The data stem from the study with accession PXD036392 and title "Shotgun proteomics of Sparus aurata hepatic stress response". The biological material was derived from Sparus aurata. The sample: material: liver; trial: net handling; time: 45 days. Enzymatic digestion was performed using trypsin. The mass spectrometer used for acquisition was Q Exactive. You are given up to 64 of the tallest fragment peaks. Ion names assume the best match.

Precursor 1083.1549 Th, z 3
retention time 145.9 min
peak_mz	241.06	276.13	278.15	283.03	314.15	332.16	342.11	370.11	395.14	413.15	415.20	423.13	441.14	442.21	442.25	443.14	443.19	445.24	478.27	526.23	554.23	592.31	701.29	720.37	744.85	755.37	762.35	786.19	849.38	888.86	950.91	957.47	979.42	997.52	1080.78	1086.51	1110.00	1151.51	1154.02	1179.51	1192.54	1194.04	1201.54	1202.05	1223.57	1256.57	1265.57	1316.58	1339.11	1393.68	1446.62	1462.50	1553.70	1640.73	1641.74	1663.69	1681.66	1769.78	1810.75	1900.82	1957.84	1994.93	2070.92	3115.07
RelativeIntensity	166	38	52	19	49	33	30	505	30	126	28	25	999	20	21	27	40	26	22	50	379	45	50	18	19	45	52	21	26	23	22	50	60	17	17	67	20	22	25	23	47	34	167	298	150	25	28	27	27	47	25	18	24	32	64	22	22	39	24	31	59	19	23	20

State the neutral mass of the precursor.
Take the m/z, subtract 1.00728, multiply what remains by 3, and you get 3246.443 Da.

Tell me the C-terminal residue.
Lysine (K).

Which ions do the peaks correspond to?
y2 +MK at 278.15, y4 +SI at 478.27, y5 +N at 592.31, y6 +Y at 755.37, y8 +TT at 957.47, y9 +E at 1086.51, y10 +H at 1223.57, y12 +GI at 1393.68, y13 +C(cam) at 1553.70, y14 +S at 1640.73, y15 +E at 1769.78, y16 +M at 1900.82, y16++ at 950.91, y17 +G at 1957.84, y17++ at 979.42, y18 +L at 2070.92, y21++ +PSF at 1201.54, y22++ +Q at 1265.57, y23++ +F at 1339.11, y21-H2O++ at 1192.54, y22-H2O++ at 1256.57, internal-PSF-H2O at 314.15, internal-PSF at 332.16, internal-PSFL at 445.24, y21++ isotope at 1202.05

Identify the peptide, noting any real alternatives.
  C(cam)PEALFQPSFLGMESC(cam)GIHETTYNSIMK [0.99]

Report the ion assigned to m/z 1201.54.
At m/z 1201.54: y21++, corresponding to the last 21 residues (PSFLGMESCGIHETTYNSIMK), charge 2+.

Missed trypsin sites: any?
Zero.

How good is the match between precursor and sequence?
Calc. m/z 1083.1571, error -2.0 ppm.

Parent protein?
Actin gamma 1 (actb2, A0A671WC55), residues 287 to 314; number of other genes with the same peptide: 2.